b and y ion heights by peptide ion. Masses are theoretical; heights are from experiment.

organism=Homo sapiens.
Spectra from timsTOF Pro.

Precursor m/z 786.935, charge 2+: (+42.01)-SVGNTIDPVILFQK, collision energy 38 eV
229.12 46 b2+
275.17 44 y2+
286.14 41 b3+
400.18 41 b4+
422.24 84 y3+
501.23 97 b5+
535.32 82 y4+
614.31 30 b6+
648.41 70 y5+
729.34 29 b7+
747.48 8 y6+
844.53 100 y7+
925.46 35 b9+
959.56 71 y8+
1038.55 39 b10+
1072.64 36 y9+
1173.69 43 y10+
1287.73 30 y11+
1344.75 16 y12+

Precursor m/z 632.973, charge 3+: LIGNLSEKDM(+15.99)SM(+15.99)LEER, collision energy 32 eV
227.18 54 b2+
284.20 48 b3+
304.16 20 y2+
398.24 35 b4+
433.20 48 y3+
511.32 46 b5+
546.29 24 y4+
585.76 24 y9++
602.80 56 b11++
693.32 41 y5+
693.80 41 y11++
750.34 51 y12++
780.36 39 y6+
807.36 55 y13++
835.87 75 y14++
892.41 100 y15++
927.39 28 y7+
1042.42 51 y8+
1117.56 45 b10+
1170.51 42 y9+
1386.59 23 y11+

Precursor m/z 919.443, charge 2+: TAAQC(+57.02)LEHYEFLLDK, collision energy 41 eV
244.13 78 b3+
262.14 100 y2+
372.19 94 b4+
375.22 96 y3+
488.31 64 y4+
532.22 49 b5+
635.38 83 y5+
645.30 56 b6+
764.42 74 y6+
774.35 90 b7+
911.40 40 b8+
927.48 53 y7+
1064.54 94 y8+
1074.47 27 b9+
1193.58 44 y9+
1203.51 47 b10+
1306.67 17 y10+
1350.58 7 b11+
1463.66 43 b12+
1466.70 30 y11+
1576.75 18 b13+
1665.79 30 y13+
1691.77 14 b14+

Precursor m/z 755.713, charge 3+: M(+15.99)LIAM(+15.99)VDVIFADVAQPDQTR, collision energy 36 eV
261.13 12 b2+
276.17 27 y2+
308.66 33 y5++
374.21 15 b3+
404.23 7 y3+
408.20 14 y7++
445.25 9 b4+
519.25 9 y4+
592.28 24 b5+
616.30 100 y5+
691.35 17 b6+
744.36 45 y6+
806.38 19 b7+
815.40 42 y7+
905.45 17 b8+
914.47 33 y8+
1018.53 23 b9+
1029.50 21 y9+
1059.55 11 y19++
1100.53 7 y10+
1165.60 8 b10+
1236.64 11 b11+
1247.60 7 y11+
1351.66 6 b12+
1360.69 13 y12+

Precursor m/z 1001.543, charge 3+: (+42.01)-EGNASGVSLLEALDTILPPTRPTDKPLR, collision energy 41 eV
343.12 84 b3+
385.26 8 y3+
414.16 40 b4+
501.19 59 b5+
513.35 47 y4+
558.22 32 b6+
639.37 52 y11++
657.28 100 b7+
695.91 43 y12++
744.32 37 b8+
802.98 45 y14++
826.48 43 y7+
857.40 8 b9+
860.49 19 y15++
917.03 71 y16++
952.55 27 y17++
970.48 20 b10+
1017.07 40 y18++
1073.62 58 y19++
1099.53 55 b11+
1130.16 56 y20++
1170.56 46 b12+
1173.67 97 y21++
1223.21 11 y22++
1251.72 53 y23++
1277.73 33 y11+
1295.23 39 y24++
1330.75 54 y25++
1387.77 38 y26++

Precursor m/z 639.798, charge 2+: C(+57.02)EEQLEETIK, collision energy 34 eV
419.12 92 b3+
490.29 100 y4+
547.18 84 b4+
619.33 70 y5+
732.41 50 y6+
789.31 42 b6+
860.47 90 y7+
989.51 44 y8+
1118.56 100 y9+

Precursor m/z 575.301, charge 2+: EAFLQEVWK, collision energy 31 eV
201.09 9 b2+
333.19 76 y2+
348.16 12 b3+
432.26 64 y3+
561.30 35 y4+
589.30 9 b5+
689.36 100 y5+
802.45 40 y6+
817.41 10 b7+
949.51 35 y7+
1020.55 5 y8+